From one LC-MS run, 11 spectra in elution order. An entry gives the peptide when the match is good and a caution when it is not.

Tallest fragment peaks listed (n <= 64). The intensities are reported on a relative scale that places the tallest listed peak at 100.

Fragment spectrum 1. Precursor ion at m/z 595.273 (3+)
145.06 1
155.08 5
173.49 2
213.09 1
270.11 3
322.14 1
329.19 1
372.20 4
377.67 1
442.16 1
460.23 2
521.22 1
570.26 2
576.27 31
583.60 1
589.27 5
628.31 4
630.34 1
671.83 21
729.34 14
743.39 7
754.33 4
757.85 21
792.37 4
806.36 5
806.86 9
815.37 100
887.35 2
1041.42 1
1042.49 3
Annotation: none made
Peptide call: unidentified

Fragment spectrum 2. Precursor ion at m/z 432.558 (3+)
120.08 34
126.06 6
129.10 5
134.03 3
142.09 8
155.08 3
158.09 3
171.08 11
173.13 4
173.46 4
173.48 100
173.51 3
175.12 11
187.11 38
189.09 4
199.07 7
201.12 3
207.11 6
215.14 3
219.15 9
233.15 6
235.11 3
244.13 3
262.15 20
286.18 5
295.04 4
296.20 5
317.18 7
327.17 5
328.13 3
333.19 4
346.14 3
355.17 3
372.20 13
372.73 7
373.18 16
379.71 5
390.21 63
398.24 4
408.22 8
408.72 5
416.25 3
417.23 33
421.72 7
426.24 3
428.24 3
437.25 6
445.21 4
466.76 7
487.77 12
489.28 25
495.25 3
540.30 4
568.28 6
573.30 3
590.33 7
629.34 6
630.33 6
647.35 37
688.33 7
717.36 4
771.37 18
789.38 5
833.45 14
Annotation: none made
Peptide call: unassigned

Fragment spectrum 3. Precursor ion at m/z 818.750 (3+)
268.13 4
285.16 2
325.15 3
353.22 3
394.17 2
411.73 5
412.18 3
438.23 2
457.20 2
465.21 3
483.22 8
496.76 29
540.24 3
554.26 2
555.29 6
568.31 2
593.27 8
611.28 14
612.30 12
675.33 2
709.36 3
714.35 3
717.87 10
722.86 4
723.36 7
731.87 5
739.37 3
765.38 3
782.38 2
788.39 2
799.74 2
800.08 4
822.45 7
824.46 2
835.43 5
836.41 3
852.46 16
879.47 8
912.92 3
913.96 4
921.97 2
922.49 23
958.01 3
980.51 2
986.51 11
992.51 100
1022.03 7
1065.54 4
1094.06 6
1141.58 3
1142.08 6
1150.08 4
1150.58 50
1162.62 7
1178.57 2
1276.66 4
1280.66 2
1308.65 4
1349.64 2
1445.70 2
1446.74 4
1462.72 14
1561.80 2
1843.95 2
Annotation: none made
Peptide call: unidentified

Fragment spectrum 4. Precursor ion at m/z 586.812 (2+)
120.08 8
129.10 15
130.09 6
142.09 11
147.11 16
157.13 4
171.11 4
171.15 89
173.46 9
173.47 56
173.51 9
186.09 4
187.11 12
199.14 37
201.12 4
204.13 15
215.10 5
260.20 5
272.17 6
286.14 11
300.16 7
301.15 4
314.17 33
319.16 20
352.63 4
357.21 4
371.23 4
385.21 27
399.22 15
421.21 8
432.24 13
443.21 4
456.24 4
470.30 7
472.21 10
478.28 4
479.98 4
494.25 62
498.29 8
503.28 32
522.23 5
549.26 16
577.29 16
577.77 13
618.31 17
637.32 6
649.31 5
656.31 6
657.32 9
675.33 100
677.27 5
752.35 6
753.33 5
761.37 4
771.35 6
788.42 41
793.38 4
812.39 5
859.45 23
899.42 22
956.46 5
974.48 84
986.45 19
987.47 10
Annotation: none made
Peptide call: unknown

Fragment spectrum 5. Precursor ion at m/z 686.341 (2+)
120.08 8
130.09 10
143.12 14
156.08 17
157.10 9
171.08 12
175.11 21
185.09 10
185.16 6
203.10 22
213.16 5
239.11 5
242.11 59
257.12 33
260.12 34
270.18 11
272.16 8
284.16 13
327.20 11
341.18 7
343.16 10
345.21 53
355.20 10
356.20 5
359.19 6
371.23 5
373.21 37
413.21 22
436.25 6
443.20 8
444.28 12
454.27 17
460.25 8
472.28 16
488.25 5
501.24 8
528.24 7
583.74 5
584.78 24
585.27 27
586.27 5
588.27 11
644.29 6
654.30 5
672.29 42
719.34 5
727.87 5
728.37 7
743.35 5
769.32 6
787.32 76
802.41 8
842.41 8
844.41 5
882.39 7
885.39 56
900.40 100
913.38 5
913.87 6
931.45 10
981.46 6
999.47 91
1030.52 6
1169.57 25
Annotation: 501.24: y(5), 588.27: y(6) +S, 802.41: y(8) +TI, 931.45: y(9) +E
Peptide call: (ac)-GVEIETISPGDGR - low

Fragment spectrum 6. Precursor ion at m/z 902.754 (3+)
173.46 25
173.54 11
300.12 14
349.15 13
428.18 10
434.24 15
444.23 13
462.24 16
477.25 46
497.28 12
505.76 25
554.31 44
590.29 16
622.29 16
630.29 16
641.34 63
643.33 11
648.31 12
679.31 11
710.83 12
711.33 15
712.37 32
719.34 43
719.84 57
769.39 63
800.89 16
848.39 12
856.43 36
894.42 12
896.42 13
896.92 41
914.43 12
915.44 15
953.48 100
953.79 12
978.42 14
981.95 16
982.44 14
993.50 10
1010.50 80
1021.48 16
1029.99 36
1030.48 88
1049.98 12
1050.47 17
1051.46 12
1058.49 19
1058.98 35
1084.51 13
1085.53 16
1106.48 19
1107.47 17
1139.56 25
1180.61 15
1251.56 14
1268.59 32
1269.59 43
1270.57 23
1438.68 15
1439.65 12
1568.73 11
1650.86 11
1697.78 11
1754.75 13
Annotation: none made
Peptide call: no confident match

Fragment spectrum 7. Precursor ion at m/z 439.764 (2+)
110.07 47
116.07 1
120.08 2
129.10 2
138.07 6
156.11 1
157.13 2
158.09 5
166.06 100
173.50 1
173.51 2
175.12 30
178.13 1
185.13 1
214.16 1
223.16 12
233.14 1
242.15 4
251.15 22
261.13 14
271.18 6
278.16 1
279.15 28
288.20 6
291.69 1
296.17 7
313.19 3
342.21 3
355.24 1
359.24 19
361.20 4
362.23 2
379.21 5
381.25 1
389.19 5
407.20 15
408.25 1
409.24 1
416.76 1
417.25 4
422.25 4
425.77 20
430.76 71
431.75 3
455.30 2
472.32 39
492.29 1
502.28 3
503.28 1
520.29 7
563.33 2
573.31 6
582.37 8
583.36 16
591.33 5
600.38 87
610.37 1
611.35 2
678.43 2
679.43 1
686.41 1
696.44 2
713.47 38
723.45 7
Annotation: none made
Peptide call: no reliable match

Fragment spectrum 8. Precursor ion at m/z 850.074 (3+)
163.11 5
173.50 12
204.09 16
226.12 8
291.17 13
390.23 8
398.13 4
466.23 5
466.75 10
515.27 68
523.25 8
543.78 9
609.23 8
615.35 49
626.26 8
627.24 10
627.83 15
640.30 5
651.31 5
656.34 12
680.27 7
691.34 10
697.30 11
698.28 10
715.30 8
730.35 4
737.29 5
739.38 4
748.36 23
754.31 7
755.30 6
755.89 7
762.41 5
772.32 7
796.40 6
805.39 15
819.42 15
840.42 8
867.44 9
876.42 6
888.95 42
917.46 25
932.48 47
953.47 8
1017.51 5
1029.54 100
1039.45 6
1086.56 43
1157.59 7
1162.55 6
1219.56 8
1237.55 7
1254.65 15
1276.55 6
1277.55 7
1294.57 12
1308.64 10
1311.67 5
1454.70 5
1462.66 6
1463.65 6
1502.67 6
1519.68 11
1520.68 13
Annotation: none made
Peptide call: no confident match

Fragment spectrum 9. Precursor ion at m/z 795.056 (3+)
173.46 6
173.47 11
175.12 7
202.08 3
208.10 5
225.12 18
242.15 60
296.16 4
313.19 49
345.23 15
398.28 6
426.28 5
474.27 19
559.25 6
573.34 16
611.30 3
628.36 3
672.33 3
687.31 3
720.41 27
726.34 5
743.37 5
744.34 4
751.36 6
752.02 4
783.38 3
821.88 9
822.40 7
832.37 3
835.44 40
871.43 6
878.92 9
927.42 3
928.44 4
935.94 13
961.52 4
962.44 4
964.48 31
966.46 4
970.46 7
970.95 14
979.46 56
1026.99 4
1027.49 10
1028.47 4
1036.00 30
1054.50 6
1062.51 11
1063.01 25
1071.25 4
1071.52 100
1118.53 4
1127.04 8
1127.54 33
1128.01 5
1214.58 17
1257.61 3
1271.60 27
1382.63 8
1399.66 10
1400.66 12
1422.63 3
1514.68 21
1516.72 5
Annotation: none made
Peptide call: unknown

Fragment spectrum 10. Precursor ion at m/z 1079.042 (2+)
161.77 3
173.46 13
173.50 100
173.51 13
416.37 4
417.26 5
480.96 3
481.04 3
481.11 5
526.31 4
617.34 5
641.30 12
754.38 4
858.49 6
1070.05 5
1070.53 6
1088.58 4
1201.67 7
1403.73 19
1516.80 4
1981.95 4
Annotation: none made
Peptide call: unknown

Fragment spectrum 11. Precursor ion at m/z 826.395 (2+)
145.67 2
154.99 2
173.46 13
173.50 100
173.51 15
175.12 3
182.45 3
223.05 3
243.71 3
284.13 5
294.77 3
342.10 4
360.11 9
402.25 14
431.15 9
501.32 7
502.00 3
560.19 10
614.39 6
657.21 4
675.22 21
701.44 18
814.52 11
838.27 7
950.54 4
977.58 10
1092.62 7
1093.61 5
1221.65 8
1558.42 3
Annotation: none made
Peptide call: unassigned

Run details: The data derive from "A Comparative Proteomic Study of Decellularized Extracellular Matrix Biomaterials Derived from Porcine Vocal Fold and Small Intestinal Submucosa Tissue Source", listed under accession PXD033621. The sample was obtained from Sus scrofa. The study compares the proteomes of decellularized extracellular matrix (dECM) biomaterials from two porcine tissue sources. Native vocal fold tissue, vocal fold dECM, and a commercial small intestinal submucosa dECM were each analysed in six runs. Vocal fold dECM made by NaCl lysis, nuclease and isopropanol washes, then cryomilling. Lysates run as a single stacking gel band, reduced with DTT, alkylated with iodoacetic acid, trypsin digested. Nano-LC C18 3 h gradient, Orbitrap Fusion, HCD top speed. Experimental condition: material: vocal fold; treatment: native (not decellularized). The proteins underwent trypsin digestion. For these measurements the instrument was Orbitrap Fusion.